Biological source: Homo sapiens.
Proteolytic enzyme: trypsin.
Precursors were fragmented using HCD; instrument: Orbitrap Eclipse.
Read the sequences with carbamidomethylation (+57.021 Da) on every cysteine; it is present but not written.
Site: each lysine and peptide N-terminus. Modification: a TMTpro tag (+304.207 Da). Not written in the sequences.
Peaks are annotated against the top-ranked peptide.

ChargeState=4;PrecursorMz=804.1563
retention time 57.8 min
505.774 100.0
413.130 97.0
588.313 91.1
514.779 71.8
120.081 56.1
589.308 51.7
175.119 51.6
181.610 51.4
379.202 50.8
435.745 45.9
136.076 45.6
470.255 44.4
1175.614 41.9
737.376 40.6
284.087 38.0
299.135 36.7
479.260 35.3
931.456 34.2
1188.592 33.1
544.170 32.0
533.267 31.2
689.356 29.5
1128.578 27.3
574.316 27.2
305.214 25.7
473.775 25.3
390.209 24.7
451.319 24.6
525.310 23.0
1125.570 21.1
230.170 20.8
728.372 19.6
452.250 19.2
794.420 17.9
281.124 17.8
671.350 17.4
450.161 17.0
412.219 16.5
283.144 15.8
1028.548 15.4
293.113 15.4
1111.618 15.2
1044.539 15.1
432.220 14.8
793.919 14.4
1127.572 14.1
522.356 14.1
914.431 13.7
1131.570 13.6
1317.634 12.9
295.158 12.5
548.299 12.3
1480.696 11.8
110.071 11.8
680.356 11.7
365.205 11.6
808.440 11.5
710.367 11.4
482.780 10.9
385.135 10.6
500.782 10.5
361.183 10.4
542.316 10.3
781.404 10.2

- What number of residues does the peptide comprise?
  Residue count: 27.

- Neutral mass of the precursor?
  Multiplying (m/z − 1.00728) by 4 gives a neutral mass of 3212.596 Da.

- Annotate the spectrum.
  y1 +R 175.119; y3 +AD 361.183; y4 +A 432.220; y5 +T 533.267; y7 +GV 689.356; y9 +QN 931.456; y10 +L 1044.539; y11 +S 1131.570; y12 +G 1188.592; y13 +E 1317.634; y14 +Y 1480.696; b1 +M[Oxidation] 452.250; b2 +H 589.308; b2++ 295.158; b4++ +PA 379.202; b5++ +L 435.745; b6++ +S 479.260; b7 +A 1028.548; b7++ 514.779; b8 +F 1175.614; b8++ 588.313; b10++ +PS 680.356; b11++ +N 737.376; b12++ +I 793.919; y7-H2O 671.350; y9-NH3 914.431; b2-CH4SO 525.310; b6-H2O++ 470.255; b7-H2O++ 505.774; b8-CH4SO 1111.618; b11-H2O++ 728.372; internal PSN-H2O 281.124; internal YE 293.113; internal PSN 299.135; internal PSNI 412.219; immonium H 110.071; immonium F 120.081; immonium Y 136.076; tag ion 305.214; b12++ 13C 794.420

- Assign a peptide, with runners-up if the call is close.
  1. M[Oxidation]HPALSAFPSNIFYEGSLQNGVTAADR (prob. 99%)

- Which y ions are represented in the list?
  y1, y3, y4, y5, y7, y9, y10, y11, y12, y13 and y14.

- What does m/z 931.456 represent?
  Ion: y9. m/z: 931.456. Corresponds to the last 9 residues (QNGVTAADR), charge 1+.

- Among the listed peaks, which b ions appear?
  b1, b2, b4, b5, b6, b7, b8, b10, b11 and b12.

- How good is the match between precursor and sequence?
  With a calculated m/z of 804.1544, the error comes to +2.3 ppm.